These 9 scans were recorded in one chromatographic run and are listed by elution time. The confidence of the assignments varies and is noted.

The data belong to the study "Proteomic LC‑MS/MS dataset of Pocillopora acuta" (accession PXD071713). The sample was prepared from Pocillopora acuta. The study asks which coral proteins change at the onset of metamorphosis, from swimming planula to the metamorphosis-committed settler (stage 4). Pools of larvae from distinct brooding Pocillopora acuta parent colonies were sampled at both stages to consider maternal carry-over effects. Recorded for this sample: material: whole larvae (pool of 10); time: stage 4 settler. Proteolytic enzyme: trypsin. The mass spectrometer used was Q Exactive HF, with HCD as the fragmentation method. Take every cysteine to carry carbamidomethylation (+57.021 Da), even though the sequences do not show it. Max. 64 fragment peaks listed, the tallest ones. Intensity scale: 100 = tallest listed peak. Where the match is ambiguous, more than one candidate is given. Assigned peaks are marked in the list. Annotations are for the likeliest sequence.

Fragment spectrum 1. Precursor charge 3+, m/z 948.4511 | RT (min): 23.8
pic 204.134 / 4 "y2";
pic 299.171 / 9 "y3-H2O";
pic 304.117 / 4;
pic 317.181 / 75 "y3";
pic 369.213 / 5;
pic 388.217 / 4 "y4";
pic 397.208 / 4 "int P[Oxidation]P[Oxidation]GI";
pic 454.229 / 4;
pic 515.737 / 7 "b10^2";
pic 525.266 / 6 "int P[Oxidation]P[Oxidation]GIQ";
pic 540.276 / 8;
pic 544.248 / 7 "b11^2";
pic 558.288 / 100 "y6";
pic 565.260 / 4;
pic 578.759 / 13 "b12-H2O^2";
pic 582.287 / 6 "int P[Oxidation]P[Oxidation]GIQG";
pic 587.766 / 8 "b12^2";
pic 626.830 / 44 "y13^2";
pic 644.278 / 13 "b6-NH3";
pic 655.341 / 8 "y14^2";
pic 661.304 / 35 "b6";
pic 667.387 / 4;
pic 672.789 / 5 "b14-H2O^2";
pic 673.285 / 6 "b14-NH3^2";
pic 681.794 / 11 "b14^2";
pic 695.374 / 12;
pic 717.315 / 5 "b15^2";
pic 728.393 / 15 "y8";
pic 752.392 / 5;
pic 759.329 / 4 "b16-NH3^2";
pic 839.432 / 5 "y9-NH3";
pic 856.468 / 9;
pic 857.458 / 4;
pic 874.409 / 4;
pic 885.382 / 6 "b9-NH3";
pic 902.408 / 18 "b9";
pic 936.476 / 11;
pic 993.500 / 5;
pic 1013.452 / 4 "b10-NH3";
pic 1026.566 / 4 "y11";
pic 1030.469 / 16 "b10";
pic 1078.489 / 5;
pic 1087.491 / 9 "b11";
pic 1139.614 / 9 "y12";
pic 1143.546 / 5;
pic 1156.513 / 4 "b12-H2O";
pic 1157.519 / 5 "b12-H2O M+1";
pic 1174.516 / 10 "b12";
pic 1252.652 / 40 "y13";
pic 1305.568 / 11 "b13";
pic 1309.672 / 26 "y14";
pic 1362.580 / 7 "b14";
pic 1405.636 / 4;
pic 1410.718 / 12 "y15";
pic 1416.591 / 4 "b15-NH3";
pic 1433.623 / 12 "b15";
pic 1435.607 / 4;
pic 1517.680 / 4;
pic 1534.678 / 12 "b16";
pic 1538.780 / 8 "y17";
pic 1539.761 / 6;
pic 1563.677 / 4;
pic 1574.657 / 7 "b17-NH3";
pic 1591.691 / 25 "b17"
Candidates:
#1 QGFRGDP[Oxidation]GAQGSMGATGP[Oxidation]P[Oxidation]GIQGLP[Oxidation]GAP[Oxidation]GK, probability 70%

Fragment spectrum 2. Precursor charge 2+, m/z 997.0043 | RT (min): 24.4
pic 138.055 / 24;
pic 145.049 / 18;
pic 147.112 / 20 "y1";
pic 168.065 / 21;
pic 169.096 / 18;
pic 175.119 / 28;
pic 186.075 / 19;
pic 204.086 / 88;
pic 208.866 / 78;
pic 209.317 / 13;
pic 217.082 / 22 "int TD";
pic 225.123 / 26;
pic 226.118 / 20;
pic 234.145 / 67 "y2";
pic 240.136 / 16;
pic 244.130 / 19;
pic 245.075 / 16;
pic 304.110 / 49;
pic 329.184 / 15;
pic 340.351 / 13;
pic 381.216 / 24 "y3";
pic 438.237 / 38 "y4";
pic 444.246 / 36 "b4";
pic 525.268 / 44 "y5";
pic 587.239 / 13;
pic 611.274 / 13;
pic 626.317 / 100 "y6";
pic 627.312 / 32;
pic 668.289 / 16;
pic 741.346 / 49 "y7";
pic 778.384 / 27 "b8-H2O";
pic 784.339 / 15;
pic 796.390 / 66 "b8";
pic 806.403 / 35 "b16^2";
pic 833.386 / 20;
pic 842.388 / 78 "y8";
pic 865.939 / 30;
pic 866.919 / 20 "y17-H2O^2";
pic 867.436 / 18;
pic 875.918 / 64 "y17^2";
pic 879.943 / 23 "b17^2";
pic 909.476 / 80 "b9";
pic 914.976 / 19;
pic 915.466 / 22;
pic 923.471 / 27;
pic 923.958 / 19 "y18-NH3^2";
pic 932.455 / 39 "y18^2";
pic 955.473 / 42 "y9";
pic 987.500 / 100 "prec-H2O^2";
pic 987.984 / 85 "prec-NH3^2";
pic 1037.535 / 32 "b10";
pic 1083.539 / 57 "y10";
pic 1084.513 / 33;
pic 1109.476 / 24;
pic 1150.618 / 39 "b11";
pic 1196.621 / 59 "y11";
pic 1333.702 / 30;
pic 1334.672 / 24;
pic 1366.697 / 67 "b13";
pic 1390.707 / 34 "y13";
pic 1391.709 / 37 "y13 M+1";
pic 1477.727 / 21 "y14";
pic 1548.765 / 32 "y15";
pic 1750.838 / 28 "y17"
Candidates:
#1 KISDASGHLQITDTSGFSK with an M+1 precursor, probability 65%
#2 KLSDASGHLQITDTSGFSK with an M+1 precursor, probability 30%
The I/L forms fit the peaks equally well.

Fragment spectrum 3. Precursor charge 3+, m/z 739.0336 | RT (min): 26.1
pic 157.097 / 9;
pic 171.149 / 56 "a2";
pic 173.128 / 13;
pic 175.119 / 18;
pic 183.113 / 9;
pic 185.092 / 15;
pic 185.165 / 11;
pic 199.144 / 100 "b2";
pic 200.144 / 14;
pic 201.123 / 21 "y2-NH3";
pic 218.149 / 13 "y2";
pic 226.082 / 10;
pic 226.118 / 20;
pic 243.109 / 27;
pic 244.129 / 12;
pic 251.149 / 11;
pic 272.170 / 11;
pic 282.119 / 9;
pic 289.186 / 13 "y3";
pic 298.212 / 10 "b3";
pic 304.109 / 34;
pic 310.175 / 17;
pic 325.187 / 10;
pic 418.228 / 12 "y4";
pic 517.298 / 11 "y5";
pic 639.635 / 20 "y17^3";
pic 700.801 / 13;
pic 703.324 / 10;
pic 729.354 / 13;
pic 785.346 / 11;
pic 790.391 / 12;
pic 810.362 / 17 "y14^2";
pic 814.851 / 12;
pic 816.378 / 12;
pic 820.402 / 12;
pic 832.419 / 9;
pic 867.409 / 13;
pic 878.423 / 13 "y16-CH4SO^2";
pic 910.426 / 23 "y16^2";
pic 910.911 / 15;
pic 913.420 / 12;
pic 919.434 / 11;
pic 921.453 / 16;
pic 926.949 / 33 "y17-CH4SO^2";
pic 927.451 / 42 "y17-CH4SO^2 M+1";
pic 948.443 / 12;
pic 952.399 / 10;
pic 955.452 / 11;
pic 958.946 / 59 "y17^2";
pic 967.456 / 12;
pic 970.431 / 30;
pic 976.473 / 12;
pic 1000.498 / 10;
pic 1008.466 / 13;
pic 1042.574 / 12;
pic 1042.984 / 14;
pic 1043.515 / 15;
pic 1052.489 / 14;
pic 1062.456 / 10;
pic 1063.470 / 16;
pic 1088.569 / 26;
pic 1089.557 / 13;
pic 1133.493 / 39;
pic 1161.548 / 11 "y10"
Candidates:
#1 VVVPSISSHM[Oxidation]CQEQVVEAAK with an M+1 precursor, probability 90%
Intensity explained: 40%
Residues whose order the peaks leave open: S5-I6, S7-M10, C11-V15, A19-K20

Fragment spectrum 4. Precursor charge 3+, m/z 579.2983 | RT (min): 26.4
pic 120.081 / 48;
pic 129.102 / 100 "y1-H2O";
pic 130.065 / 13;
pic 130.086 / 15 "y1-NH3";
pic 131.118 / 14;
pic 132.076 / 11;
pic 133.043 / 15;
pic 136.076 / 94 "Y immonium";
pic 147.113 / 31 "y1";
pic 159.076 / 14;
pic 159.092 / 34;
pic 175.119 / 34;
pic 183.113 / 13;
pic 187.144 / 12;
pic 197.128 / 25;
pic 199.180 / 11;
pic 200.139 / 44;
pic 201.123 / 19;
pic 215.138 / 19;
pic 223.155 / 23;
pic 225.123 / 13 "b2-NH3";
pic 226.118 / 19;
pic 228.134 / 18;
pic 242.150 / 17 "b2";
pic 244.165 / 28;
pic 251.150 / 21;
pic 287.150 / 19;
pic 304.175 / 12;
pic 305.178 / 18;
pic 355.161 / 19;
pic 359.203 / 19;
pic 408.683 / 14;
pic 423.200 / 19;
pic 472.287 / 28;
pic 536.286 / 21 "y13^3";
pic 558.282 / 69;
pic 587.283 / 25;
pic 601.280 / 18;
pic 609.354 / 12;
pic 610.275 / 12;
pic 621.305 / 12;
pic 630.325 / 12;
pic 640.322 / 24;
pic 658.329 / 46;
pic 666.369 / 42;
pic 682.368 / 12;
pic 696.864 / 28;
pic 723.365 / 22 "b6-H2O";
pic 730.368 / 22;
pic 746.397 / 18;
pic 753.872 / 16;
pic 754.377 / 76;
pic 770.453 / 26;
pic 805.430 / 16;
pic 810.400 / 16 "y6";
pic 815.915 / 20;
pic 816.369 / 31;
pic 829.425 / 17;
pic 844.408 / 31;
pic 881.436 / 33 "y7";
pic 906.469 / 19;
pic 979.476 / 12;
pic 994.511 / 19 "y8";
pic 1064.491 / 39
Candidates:
#1 QLQEELLAEDQKYK with an M+1 precursor, probability 80%

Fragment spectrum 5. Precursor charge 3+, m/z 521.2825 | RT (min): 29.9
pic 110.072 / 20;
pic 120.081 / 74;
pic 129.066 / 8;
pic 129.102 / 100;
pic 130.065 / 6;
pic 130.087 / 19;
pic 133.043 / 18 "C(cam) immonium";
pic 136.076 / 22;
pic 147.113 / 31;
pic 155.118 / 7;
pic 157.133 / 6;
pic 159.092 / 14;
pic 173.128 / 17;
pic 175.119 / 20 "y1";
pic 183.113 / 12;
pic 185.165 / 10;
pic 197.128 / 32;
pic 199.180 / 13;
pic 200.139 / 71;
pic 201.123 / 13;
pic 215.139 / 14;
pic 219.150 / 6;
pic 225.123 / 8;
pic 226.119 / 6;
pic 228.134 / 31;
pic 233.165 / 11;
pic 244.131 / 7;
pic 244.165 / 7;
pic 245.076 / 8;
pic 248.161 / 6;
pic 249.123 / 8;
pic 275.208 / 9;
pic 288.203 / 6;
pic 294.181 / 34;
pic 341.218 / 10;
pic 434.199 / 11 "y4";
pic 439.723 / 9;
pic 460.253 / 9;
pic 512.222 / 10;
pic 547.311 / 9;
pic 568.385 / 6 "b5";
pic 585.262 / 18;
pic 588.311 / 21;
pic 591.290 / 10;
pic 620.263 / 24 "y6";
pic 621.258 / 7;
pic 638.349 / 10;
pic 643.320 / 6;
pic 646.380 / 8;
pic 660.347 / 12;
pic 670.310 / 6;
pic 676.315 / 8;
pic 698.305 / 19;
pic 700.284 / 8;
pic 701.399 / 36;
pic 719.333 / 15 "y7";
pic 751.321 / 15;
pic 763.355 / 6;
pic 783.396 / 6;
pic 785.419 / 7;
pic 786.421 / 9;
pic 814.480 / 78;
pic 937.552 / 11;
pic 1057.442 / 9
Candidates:
#1 KLVLNICVGESGDR with an M+2 precursor, probability 85%
Intensity explained: 9%
Residues whose order the peaks leave open: K1-N5, I6-C7, G9-E10, S11-D13

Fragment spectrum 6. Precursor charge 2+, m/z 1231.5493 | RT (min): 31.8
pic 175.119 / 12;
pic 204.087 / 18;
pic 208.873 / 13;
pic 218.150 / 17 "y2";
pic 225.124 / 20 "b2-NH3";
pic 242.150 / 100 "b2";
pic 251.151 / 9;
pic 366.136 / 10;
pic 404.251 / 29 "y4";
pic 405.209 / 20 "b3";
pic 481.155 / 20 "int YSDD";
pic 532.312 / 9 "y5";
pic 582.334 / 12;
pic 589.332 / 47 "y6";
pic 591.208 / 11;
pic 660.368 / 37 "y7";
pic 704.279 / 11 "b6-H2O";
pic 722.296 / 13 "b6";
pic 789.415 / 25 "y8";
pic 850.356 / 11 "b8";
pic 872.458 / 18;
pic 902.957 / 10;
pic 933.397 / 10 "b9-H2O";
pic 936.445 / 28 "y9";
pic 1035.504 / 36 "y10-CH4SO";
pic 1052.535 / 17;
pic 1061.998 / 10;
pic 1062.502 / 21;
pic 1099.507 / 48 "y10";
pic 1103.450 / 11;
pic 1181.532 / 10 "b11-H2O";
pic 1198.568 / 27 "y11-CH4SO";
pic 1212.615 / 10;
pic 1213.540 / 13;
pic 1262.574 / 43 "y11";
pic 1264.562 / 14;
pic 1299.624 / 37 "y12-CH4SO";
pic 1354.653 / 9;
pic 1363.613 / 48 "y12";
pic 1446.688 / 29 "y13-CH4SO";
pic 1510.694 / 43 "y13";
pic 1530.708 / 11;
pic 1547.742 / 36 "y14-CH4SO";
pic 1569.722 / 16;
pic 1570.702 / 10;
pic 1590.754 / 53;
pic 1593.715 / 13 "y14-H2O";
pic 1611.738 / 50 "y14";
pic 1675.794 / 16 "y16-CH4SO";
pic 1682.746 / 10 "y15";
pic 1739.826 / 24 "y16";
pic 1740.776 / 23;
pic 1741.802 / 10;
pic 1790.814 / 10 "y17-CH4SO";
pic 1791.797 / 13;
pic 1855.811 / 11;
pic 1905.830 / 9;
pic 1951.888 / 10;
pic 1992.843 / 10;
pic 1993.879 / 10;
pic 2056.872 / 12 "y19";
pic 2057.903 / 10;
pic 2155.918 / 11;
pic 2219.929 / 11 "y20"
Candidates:
#1 LQYSDDGATFTYYM[Oxidation]EAGQSVAK with an M+1 precursor, probability 99%
Intensity explained: 68%
Residues whose order the peaks leave open: L1-Q2, S4-D6, S19-V20, A21-K22

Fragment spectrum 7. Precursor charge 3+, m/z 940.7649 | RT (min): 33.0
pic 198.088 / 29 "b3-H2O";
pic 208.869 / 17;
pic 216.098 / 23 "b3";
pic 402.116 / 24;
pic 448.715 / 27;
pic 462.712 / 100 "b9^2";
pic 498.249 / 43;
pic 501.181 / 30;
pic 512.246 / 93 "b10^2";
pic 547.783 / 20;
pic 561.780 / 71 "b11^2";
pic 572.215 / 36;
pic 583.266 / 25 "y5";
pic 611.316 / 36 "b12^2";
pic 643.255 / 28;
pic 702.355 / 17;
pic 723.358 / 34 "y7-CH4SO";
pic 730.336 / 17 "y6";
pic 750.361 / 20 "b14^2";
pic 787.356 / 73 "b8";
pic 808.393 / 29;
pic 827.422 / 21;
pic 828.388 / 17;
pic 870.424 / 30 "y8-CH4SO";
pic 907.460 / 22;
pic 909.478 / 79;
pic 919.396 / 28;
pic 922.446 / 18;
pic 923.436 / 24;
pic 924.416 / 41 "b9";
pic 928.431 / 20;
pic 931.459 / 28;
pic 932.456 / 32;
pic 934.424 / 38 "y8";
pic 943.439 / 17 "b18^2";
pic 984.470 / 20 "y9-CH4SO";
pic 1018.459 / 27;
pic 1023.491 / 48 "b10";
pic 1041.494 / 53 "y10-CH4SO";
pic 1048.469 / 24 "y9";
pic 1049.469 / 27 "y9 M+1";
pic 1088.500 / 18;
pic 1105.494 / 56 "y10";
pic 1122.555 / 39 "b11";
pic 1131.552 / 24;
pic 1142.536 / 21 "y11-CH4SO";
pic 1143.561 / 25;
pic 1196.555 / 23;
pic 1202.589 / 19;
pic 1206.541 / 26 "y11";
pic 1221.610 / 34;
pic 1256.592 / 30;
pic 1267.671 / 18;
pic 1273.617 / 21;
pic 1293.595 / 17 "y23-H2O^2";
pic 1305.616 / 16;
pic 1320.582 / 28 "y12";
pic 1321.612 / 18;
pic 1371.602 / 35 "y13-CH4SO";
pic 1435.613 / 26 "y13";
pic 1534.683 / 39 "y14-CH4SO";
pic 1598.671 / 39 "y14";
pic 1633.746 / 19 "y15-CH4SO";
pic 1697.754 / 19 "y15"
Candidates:
#1 GSAVNKDDHVVVYDNTGNFGFFM[Oxidation]GGR with an M+1 precursor, probability 99%
Intensity explained: 59%
Residues whose order the peaks leave open: G1-A3, V4-D8, F19-G20, F22-R26

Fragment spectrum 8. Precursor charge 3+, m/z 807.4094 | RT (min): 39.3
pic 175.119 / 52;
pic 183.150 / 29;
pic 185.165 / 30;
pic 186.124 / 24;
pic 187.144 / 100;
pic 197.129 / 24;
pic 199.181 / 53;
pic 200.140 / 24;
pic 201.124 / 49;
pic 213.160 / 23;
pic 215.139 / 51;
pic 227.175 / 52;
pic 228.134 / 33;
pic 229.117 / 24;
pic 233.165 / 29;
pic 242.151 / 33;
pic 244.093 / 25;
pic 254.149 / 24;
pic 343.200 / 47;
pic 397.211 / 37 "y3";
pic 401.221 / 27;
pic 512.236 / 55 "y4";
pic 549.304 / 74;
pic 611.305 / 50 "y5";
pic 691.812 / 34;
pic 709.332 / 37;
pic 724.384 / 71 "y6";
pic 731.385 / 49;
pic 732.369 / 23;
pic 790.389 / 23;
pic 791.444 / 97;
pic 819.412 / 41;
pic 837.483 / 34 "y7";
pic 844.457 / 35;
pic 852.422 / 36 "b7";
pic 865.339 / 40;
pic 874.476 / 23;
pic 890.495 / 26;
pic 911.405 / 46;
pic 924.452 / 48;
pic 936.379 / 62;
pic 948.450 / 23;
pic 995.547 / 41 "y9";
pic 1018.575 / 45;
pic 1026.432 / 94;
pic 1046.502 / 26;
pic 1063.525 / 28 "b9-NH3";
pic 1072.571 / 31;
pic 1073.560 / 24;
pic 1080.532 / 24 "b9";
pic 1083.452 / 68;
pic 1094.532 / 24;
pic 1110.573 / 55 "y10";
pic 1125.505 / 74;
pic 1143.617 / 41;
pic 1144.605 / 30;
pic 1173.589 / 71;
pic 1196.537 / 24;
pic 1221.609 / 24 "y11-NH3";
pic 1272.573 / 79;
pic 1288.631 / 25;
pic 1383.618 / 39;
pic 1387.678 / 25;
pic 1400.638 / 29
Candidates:
#1 FDKFSVQLDTQDGTLLVDYSK with an M+1 precursor, probability 90%
Intensity explained: 17%
Residues whose order the peaks leave open: F1-Q7, L8-D9, T10-Q11, G13-T14, Y19-K21

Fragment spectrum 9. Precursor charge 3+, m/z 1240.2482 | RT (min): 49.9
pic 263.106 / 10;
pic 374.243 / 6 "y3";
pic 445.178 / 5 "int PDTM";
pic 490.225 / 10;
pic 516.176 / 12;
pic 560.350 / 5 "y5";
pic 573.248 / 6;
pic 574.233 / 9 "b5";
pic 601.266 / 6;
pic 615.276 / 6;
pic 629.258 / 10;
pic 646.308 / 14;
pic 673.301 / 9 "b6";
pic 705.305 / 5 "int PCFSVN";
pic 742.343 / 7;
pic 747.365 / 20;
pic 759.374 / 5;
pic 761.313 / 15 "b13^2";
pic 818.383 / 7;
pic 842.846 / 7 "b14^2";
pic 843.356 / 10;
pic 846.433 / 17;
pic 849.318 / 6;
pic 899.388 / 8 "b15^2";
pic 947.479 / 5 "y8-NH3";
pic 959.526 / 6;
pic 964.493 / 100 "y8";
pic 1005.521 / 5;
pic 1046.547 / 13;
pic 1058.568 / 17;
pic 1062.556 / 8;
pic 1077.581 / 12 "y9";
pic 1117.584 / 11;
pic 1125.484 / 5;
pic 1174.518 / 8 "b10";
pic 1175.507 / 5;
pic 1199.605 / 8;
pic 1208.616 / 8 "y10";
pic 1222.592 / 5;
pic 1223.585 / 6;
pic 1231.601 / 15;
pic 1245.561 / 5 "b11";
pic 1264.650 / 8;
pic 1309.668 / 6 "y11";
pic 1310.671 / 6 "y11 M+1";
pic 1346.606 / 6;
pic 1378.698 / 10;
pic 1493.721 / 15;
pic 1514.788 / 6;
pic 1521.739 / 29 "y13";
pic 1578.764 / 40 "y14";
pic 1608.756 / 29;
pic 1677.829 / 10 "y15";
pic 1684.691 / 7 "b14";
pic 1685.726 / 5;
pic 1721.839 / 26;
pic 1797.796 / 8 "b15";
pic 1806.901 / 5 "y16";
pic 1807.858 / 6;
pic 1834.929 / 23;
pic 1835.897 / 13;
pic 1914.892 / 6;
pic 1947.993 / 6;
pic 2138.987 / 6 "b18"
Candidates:
#1 SN[Deamidated]EELVKDEEAM[Oxidation]EYLLEVGPDTMIPCFSVNLK with an M+2 precursor, probability 90%
Intensity explained: 44%
Residues whose order the peaks leave open: S1-L5, K7-E10, M12-E13, P20-D21, P25-F27, S28-V29, N30-K32